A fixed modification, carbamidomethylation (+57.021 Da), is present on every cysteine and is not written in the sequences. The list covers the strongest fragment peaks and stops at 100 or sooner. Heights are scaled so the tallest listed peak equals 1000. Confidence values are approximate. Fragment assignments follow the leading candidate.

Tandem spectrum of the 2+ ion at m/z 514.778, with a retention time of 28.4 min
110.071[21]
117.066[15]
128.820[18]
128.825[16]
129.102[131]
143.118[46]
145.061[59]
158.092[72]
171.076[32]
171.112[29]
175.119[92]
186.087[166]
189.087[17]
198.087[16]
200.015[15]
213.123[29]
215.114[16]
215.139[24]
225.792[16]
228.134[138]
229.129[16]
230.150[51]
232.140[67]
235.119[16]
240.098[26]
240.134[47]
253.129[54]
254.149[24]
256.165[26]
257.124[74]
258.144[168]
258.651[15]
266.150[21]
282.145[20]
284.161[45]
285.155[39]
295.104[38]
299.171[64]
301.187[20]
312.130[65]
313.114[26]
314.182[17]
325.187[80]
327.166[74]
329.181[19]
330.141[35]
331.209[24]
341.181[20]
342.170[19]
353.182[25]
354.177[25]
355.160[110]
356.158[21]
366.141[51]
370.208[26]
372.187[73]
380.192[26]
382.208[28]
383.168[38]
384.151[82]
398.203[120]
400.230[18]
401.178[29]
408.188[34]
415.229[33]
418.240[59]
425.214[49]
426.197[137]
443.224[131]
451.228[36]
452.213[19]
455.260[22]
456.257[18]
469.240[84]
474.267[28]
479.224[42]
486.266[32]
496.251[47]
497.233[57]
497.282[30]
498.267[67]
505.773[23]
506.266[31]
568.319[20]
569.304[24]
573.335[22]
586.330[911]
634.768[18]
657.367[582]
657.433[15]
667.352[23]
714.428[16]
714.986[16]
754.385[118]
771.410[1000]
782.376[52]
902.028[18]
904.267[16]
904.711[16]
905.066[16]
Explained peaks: y8 771.410 | y6 586.330 | y7 657.367 | b3 258.144 | int(NA) 186.087 | int(IN) 228.134 | b5-NH3 426.197 | b5 443.224 | y8-NH3 754.385 | b4-NH3 355.160 | y1 175.119 | int(AAPS) 327.166 | int(NAA) 257.124 | b4 372.187 | y1-NH3 158.092 | y2 232.140 | y5-NH3 498.267 | int(INA) 299.171 | b2 145.061 | y4 418.240 | b6-NH3 497.233 | a3 230.150 | b5-H2O 425.214 | b3-H2O 240.134 | b6-H2O 496.251 | int(GI-CO) 143.118 | int(PSV) 284.161 | y6-NH3++ 285.155 | a5 415.229 | p-NH3++ 506.266 | y5-H2O 497.282 | int(GI) 171.112 | int(INAA) 370.208 | b4-H2O 354.177 | y3 331.209 | y6-NH3 569.304 | p-H2O++ 505.773 | int(PSV-H2O) 266.150 | y6-H2O 568.319 | int(PSVG) 341.181 | y4-H2O 400.230 | y3-NH3 314.182 | y2-NH3 215.114 | a2 117.066
Candidate sequences:
#1 SGINAAPSVGR - 0.99
PTMs: none
Molecular formula: C42H73N15O15
Intensity explained: 73%
Cleavages seen: 8 of 10
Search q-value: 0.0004
From protein: Cytochrome b-c1 complex subunit Rieske, mitochondrial (A0A0F7SN54)
Residues: 69-79
Organism: Phaffia rhodozyma
Precursor neutral mass: 1027.541 Da
Residues the ladder does not order: S1-G2, A6-P7

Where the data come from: Sample organism: Phaffia rhodozyma. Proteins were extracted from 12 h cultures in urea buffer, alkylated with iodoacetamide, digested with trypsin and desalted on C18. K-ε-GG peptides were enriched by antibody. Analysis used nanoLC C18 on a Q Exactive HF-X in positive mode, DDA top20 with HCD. For digestion, trypsin was used. The measurements used Q Exactive HF-X as the mass spectrometer and HCD for fragmentation.